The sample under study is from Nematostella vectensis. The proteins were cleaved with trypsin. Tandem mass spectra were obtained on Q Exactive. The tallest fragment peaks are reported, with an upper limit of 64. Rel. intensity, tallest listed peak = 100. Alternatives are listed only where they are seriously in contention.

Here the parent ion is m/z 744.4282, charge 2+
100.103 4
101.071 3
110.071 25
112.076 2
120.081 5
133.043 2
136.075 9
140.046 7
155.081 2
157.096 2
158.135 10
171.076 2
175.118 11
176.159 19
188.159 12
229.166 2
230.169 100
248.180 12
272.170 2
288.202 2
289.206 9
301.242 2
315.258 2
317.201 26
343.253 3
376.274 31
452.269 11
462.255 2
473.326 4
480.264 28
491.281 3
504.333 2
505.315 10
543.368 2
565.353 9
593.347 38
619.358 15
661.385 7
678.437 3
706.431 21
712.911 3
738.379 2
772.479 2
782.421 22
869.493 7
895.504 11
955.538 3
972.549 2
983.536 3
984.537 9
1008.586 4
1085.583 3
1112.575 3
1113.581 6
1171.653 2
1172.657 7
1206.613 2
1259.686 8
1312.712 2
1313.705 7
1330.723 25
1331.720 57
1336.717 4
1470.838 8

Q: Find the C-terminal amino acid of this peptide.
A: Lysine, written K.

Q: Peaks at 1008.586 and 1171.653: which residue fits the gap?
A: The spacing of 163.067 matches tyrosine (Y), whose residue mass is 163.063.

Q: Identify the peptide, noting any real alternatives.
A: (tmt)-SYLIYNEK(tmt) [99%]

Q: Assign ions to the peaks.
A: cleaved tag 230.169, b3 593.347, y1 376.274, b2 480.264, b1 317.201, y4 782.421, b4 706.431, y3 619.358, y5 895.504, a2 452.269, y2 505.315, immonium Y 136.075, a1 289.206, a3 565.353, b5 869.493, y6 1008.586, b7 1112.575, b6 983.536, a6 955.538, a4 678.437, b2-18 462.255, y7 1171.653

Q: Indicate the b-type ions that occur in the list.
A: b1, b2, b3, b4, b5, b6 and b7.

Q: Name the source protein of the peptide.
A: Uncharacterized protein (NEMVEDRAFT_v1g213955, A7SL33), residues 75 to 82.